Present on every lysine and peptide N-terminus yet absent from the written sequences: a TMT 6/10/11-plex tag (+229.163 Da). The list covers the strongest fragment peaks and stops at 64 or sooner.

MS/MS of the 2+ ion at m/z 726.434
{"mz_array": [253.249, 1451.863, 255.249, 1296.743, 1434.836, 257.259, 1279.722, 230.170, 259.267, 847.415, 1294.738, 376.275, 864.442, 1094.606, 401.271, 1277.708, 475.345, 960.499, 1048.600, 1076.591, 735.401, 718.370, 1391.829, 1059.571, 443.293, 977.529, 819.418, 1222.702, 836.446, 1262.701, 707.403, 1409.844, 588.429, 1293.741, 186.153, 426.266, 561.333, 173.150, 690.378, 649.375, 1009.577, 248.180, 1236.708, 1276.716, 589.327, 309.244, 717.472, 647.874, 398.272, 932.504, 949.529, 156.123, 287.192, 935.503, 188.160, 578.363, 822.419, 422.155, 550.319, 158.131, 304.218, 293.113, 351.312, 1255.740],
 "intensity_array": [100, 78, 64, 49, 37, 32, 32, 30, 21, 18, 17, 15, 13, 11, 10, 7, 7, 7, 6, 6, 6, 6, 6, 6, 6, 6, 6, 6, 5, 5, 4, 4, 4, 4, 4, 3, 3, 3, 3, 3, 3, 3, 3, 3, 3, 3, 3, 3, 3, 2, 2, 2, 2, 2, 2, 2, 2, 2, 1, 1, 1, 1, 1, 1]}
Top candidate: GRYEEIVK (high)
Formula: C60[13C]8H112N14[15N]2O18; Observed mass: 1450.853 Da
Interpreted peaks: 230.170 -> cleaved tag; 287.192 -> b1; 376.275 -> y1; 426.266 -> b2-NH3; 443.293 -> b2; 475.345 -> y2; 578.363 -> a3; 588.429 -> y3; 589.327 -> b3-NH3; 707.403 -> a4; 717.472 -> y4; 718.370 -> b4-NH3; 735.401 -> b4; 836.446 -> a5; 847.415 -> b5-NH3; 864.442 -> b5; 949.529 -> a6; 960.499 -> b6-NH3; 977.529 -> b6; 1009.577 -> y6; 1048.600 -> a7; 1059.571 -> b7-NH3; 1076.591 -> b7; 1451.863 -> parent

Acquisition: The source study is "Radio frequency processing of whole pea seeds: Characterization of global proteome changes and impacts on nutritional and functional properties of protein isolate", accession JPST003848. Taxonomy: Lathyrus oleraceus subsp. oleraceus. Conditions of this sample: material: seed protein isolate. Digestion protease: trypsin. Spectra from Q Exactive.